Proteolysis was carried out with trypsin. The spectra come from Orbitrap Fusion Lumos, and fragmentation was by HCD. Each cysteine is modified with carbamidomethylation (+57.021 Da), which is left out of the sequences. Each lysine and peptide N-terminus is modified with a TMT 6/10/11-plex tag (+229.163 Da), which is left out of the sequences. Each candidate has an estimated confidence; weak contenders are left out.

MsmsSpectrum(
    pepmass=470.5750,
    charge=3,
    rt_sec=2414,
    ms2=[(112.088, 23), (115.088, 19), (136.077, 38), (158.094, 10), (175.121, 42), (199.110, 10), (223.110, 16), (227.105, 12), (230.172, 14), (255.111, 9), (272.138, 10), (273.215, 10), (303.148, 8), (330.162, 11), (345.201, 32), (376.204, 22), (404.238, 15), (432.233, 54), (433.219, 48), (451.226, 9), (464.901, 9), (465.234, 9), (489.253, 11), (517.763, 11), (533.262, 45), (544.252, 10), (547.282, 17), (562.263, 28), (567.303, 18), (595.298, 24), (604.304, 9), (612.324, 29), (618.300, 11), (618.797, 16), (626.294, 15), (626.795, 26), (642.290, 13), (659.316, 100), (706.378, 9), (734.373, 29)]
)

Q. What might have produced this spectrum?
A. {"DSYRPEGSNR": "secure"}

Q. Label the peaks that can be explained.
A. imm(R-NH3) 112.09; imm(Y) 136.08; y(1)-NH3 158.09; y(1) 175.12; int. PE-CO 199.11; int. PE 227.11; intact tag 230.17; y(2)-NH3 272.14; y(6)^2+ 330.16; b(1) 345.20; b(4)^2+ 376.20; a(2) 404.24; b(2) 432.23; y(4) 433.22; precursor-NH3^3+ 464.90; precursor-NH3^3+ isotope 465.23; b(6)^2+ 489.25; b(7)^2+ 517.76; y(9)^2+ 533.26; y(5)-H2O 544.25; y(5) 562.26; a(3) 567.30; b(3) 595.30; b(9)^2+ 618.30; b(9)^2+ isotope 618.80; y(6)-NH3 642.29; y(6) 659.32; b(4)-NH3 734.37